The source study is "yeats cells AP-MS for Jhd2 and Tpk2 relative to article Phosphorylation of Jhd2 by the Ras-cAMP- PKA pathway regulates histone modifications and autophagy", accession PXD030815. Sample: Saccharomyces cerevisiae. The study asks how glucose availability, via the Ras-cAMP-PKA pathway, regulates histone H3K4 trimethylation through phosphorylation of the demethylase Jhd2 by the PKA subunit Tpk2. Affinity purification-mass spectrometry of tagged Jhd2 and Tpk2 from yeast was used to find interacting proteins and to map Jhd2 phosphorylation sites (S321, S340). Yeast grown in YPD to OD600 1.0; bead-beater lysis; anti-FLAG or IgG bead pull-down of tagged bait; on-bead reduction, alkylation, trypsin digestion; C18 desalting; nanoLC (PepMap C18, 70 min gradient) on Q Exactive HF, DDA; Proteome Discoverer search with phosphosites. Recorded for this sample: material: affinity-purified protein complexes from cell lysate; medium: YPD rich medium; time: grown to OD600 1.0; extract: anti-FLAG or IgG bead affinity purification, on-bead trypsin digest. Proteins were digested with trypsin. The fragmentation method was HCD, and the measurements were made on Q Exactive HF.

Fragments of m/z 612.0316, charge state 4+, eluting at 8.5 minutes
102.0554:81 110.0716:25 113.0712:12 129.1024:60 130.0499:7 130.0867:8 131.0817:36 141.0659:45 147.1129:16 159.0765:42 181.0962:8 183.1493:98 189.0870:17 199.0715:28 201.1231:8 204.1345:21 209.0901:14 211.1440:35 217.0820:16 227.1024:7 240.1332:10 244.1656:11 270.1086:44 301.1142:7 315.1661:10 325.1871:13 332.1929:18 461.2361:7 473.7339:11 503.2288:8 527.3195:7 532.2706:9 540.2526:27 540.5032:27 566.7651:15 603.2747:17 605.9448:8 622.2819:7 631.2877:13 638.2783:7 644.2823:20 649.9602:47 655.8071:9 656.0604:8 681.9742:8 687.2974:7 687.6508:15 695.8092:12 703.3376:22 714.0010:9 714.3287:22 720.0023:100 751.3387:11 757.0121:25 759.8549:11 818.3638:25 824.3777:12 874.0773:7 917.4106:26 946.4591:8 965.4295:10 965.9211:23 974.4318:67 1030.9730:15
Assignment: ASEPINGEEKEEGEKDGNAEQGK
Probability correct: 99%
Other candidates: none
Modified residues: none
Elemental formula: C98H157N29O44
Matched intensity: 83%
Cleavages seen: 18 of 22
Assigned peaks: 102.0554 E immonium | 129.1024 y1-H2O | 130.0867 y1-NH3 | 131.0817 a2 | 141.0659 b2-H2O | 147.1129 y1 | 159.0765 b2 | 183.1493 int. PI-CO | 189.0870 int. SE-CO | 199.0715 int. SE-H2O | 204.1345 y2 | 209.0901 int. EP-H2O | 211.1440 int. PI | 217.0820 int. SE | 227.1024 int. EP | 270.1086 b3-H2O | 301.1142 int. NGE | 315.1661 y3-NH3 | 325.1871 int. PIN | 332.1929 y3 | 461.2361 y4 | 473.7339 y9++ | 532.2706 y5 | 540.2526 y20++++ | 540.5032 y20++++ M+1 | 566.7651 y11++ | 622.2819 y12-H2O++ | 631.2877 y12++ | 649.9602 y18+++ | 687.2974 y13-NH3++ | 687.6508 y19+++ | 695.8092 y13++ | 703.3376 y7 | 720.0023 y20+++ | 751.3387 y14-NH3++ | 759.8549 y14++ | 818.3638 y8 | 824.3777 y15++ | 917.4106 y17++ | 946.4591 y9 | 965.4295 y18-H2O++ | 965.9211 y18-NH3++ | 974.4318 y18++ | 1030.9730 y19++